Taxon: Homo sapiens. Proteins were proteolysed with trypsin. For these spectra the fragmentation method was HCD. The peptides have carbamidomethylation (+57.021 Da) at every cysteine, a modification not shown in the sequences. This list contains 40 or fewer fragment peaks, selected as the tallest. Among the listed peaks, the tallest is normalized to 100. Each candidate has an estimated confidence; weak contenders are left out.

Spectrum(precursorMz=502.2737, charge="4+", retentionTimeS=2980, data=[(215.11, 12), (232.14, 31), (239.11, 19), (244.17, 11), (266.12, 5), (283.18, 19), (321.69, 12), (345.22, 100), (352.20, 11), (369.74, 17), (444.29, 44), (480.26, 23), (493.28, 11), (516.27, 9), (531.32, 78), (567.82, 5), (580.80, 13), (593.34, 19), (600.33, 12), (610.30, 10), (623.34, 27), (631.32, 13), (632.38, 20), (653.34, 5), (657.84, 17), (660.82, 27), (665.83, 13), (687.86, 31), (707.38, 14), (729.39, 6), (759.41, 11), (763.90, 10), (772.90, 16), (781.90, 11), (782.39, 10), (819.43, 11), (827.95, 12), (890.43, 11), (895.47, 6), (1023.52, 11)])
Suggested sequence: ITHQIVDRPGQQ[Deamidated]TSVIGR (80%) / ITHQIVDRPGQ[Deamidated]QTSVIGR (20%)
These differ only in where the modification sits.
Annotation (best match): 215.11 y2-NH3, 232.14 y2, 239.11 TH internal, 266.12 HQ internal, 345.22 y3, 352.20 b3, 444.29 y4, 480.26 b4, 531.32 y5, 593.34 b5, 600.33 y11++, 623.34 b11++, 632.38 y6, 657.84 y12++, 687.86 b12++, 707.38 y13++, 729.39 b13-H2O++, 772.90 b14-H2O++, 781.90 b14++, 819.43 y15-NH3++, 827.95 y15++